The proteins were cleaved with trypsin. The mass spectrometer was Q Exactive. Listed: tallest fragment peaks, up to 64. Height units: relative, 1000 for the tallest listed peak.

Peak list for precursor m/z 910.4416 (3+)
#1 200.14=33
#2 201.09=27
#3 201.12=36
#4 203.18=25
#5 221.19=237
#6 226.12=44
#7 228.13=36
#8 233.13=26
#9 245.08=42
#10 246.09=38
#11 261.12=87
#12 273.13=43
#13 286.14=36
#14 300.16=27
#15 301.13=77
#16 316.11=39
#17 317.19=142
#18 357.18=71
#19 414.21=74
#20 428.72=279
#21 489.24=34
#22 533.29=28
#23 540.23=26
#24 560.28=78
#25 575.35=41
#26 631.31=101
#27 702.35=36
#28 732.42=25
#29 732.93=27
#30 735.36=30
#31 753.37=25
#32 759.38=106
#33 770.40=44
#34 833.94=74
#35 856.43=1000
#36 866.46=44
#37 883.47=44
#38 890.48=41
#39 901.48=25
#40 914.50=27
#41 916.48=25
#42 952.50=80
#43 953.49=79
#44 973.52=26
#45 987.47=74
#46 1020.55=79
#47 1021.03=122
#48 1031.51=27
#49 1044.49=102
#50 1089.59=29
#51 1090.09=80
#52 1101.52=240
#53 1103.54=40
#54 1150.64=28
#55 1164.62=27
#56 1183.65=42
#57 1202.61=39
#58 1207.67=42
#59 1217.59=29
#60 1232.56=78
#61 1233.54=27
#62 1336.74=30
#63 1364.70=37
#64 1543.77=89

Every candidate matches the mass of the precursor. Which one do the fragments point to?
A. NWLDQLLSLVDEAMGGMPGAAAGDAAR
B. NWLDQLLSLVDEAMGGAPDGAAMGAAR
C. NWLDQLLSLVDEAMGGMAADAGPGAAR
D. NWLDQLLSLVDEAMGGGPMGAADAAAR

A, namely NWLDQLLSLVDEAMGGMPGAAAGDAAR.

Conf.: firm, 99%
Peak annotations: y_10 856.43; y_10 2+ 428.72; y_13 1101.52; y_3 317.19; y_9 759.38; y_12 1044.49; y_7 631.31; b_8-NH3 953.49; y_14 1232.56; y_6 560.28; b_2 301.13; b_3 414.21; y_11 987.47; internal LDQ 357.18; b_7 883.47; internal PGA 226.12; a_2 273.13; internal DE 245.08; internal DEA 316.11; internal MGG 246.09; internal LS 201.12; y_8 702.35; y_5 489.24; internal EA 201.09